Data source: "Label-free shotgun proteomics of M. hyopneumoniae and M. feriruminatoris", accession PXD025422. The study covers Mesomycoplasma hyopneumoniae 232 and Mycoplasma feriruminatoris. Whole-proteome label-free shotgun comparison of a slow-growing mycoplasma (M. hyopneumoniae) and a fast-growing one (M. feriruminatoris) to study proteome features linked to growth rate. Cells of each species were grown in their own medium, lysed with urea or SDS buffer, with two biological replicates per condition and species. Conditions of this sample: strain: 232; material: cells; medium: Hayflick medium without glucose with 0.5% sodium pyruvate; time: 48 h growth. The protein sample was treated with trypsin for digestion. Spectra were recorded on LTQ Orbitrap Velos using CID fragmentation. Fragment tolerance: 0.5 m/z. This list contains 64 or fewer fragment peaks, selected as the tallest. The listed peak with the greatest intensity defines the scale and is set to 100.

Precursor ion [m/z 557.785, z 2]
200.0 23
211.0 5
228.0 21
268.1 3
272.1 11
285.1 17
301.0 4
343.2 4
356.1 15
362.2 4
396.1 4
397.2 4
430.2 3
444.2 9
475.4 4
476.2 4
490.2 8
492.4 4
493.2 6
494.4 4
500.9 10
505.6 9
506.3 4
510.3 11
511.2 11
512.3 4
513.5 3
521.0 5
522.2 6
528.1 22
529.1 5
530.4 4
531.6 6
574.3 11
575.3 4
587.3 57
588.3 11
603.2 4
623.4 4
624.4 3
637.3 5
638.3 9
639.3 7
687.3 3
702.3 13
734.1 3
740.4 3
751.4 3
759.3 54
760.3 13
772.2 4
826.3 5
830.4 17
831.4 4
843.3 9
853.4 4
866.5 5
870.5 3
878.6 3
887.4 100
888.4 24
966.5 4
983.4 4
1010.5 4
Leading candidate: NLGAGDPFAPR, probability 0.99
Modifications: none | Formula: C49H75N15O15 | Theoretical neutral mass: 1113.5567 Da | Intensity explained: 72% | Cleavages seen: 9 of 10 | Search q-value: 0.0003 | Observed mass: 1113.555 Da | Stretches of unproven order: P10-R11
Annotated peaks:
887.4: y9+
587.3: y5+
759.3: y7+
888.4: y9+ 13C
200.0: a2+
528.1: b6+
228.0: b2+
285.1: b3+
830.4: y8+
356.1: b4+
760.3: y7+ 13C
702.3: y6+
588.3: y5+ 13C
272.1: y2+
500.9: y10++
444.2: y9++
843.3: b9+
490.2: y4+
826.3: b9-NH3+
529.1: b6+ 13C
211.0: b2-NH3+
831.4: y8+ 13C
396.1: b5-NH3+
343.2: y3+
983.4: y10-NH3+
772.2: b8+
268.1: b3-NH3+